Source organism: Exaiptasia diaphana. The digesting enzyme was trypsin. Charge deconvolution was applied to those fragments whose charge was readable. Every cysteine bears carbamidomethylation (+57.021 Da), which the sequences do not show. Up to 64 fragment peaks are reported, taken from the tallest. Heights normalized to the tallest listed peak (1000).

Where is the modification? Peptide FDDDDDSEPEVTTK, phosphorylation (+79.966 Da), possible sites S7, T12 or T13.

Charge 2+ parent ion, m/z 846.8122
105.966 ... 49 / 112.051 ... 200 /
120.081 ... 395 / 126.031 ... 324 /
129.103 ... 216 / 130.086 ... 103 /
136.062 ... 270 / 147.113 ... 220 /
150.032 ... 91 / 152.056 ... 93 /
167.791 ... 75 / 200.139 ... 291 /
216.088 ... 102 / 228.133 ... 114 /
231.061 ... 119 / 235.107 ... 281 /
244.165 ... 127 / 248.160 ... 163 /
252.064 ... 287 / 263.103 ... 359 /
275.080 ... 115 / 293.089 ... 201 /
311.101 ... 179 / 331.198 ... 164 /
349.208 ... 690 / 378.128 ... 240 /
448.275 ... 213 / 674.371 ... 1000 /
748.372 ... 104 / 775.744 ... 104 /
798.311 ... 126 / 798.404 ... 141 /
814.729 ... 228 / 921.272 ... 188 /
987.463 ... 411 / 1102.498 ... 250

Localization to S7 is in line with y3 at 349.208, y4 at 448.275 and y6 at 674.371; localization to T12 is not. ion(s): y3 at 349.208, y4 at 448.275 and y6 at 674.371 | fits: S7 | does not fit: T13. The modification is located at S7, i.e. FDDDDDS[Phospho]EPEVTTK.

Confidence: very high, 99%
Peak assignments: y6 = 674.371; y3 = 349.208; y9-H3PO4 = 987.463; imm F = 120.081; b2 = 263.103; a2 = 235.107; b3 = 378.128; y1 = 147.113; y1-H2O = 129.103; y4 = 448.275; b8-H3PO4 = 921.272; y3-H2O = 331.198; y2 = 248.160; int DD = 231.061; y1-NH3 = 130.086